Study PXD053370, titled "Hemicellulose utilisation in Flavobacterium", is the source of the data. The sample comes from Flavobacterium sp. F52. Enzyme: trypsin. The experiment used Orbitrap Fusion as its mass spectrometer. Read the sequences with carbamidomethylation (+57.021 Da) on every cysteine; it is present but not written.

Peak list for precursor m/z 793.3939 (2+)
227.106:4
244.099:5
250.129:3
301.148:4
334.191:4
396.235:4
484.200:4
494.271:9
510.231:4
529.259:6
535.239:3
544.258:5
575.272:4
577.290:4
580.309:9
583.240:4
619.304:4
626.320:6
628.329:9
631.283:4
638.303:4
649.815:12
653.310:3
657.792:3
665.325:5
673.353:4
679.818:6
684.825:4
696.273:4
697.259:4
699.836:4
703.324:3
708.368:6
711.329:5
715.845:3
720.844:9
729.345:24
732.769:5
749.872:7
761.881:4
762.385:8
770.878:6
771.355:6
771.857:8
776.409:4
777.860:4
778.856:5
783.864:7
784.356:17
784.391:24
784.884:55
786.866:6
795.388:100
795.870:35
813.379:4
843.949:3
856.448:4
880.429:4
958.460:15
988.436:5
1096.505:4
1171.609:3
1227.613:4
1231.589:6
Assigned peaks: 784.88 is prec-NH3²⁺; 729.35 is y13²⁺; 784.39 is prec-H2O²⁺; 958.46 is y8; 580.31 is y5; 628.33 is b6; 720.84 is y13-NH3²⁺; 1231.59 is y11; 708.37 is y6; 529.26 is b5; 711.33 is b13-H2O²⁺; 684.83 is b12²⁺
Peptide call: KPESSVSYQFTNAK
ID confidence: confident, 99%
Other possibilities: n/a
Modifications: none | Formula: C70H108N18O24 | Calculated mass: 1584.7784 Da | Precursor error: -3.2 ppm | Explained intensity: 31% | Bonds covered: 7 of 13 | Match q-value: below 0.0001